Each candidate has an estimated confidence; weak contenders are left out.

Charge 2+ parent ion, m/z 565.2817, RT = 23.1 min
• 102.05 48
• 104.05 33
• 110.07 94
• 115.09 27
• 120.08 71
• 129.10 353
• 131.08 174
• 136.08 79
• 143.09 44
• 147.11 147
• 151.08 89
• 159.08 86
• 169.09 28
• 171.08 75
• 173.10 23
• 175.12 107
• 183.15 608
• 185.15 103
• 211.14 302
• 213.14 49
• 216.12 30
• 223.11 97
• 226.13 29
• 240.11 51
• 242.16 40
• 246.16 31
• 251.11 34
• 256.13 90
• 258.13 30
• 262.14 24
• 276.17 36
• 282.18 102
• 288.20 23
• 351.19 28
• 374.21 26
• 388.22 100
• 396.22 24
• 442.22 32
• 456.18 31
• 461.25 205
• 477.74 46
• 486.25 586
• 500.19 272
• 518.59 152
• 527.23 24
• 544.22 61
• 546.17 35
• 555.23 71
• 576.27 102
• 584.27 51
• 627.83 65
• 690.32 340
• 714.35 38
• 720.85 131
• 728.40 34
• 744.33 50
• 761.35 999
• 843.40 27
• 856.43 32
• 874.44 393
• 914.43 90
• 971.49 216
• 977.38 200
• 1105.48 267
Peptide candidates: {"SAPLANDSQAR": 0.99}
Theoretical neutral mass: 1128.5523 Da | Explained intensity: 57% | Cleavages seen: 8 of 10 | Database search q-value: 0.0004 | Source protein: Phosphatidylinositol 5-phosphate 4-kinase type-2 alpha (PIP4K2A, Q5F356) | Location: 118-128 | Precursor neutral mass: 1128.549 Da | Residues the ladder does not order: S1-A2, Q9-A10
Peak assignments:
131.08	a2
159.08	b2
175.12	y1
183.15	internal PL-28
211.14	internal PL
256.13	b3
282.18	internal APL
374.21	y3
396.22	internal PLAN
461.25	y4
477.74	y9-17^2+
486.25	y9^2+
576.27	y5
690.32	y6
744.33	y7-17
761.35	y7
856.43	y8-18
874.44	y8
971.49	y9

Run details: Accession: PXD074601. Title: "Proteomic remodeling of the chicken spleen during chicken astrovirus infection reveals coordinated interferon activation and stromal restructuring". In terms of species, the sample is from Gallus gallus. Digestion enzyme: trypsin. Instrument = Q Exactive.